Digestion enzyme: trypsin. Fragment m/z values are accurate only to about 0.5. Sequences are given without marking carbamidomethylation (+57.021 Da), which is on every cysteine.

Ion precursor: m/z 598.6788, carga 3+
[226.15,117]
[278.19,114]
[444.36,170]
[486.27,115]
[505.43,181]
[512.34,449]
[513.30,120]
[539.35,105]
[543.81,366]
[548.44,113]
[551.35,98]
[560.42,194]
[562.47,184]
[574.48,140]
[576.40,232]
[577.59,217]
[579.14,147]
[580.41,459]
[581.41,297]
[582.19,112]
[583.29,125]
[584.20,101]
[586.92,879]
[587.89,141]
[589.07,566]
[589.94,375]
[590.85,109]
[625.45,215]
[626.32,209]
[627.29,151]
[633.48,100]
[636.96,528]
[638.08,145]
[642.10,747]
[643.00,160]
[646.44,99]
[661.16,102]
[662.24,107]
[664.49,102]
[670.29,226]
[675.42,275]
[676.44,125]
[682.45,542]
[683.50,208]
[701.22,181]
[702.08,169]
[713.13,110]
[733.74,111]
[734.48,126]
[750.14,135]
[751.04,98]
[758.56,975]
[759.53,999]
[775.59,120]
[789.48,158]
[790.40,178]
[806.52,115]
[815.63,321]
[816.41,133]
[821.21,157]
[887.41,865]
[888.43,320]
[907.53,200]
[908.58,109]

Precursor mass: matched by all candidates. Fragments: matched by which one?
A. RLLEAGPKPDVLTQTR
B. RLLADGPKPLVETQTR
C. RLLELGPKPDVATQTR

C, peptide RLLELGPKPDVATQTR.

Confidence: high, 99%
What each peak is: 444.36 is y(8)++, 505.43 is y(4)+, 512.34 is b(4)+, 513.30 is b(4)+ iso1, 560.42 is b(10)++, 576.40 is y(5)+, 625.45 is b(5)+, 642.10 is y(12)++, 664.49 is b(6)-H2O+, 675.42 is y(6)+, 676.44 is y(6)+ iso1, 682.45 is b(6)+, 683.50 is b(6)+ iso1, 790.40 is y(7)+, 887.41 is y(8)+, 888.43 is y(8)+ iso1, 907.53 is b(8)+, 908.58 is b(8)+ iso1